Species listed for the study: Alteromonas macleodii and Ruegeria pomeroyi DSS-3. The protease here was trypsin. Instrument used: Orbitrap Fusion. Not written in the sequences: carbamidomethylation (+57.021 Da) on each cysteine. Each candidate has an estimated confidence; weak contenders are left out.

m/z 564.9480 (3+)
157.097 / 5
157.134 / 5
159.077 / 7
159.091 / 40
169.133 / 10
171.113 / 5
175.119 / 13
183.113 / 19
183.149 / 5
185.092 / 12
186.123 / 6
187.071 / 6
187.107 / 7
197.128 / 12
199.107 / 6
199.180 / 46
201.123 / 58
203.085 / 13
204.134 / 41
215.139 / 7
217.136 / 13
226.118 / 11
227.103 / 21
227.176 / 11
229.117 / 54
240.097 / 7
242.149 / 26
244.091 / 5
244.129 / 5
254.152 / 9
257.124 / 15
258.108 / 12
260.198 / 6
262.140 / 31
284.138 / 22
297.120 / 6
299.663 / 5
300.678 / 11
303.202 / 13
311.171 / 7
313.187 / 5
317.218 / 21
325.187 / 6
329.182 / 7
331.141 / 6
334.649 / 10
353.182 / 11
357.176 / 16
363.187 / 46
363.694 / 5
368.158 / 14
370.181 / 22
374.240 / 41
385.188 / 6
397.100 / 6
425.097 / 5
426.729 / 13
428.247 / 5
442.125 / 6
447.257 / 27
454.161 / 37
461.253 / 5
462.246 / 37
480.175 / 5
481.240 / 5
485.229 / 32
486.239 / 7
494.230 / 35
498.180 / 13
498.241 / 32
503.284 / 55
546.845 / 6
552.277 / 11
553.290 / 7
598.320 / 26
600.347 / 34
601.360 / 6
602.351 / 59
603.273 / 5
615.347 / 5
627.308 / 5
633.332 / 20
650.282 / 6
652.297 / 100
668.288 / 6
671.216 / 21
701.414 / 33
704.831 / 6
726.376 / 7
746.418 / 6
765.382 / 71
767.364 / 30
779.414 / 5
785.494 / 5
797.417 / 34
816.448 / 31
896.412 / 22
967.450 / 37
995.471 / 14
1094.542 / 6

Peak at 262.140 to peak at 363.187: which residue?
They sit 101.047 apart, and that matches threonine (T) (residue mass 101.048).

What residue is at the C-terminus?
Lysine, symbol K.

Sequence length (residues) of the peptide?
Number of residues: 16.

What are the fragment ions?
262.140 y2 +DK | 363.187 y3 +T | 494.230 y4 +M | 652.297 y6 +SA | 765.382 y7 +L | 896.412 y8 +M | 967.450 y9 +A | 229.117 b2 +VE | 357.176 b3 +Q | 485.229 b5 +GA | 598.320 b6 +L | 726.376 b7 +Q | 797.417 b8 +A | 244.129 y2-H2O | 779.414 b8-H2O | 201.123 a2 | 329.182 a3 | 242.149 int. GAL | 257.124 int. QGA | 313.187 int. ALQ | 331.141 int. QAM

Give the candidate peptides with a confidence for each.
VEQGALQAMLSAMTDK (confidence 0.99)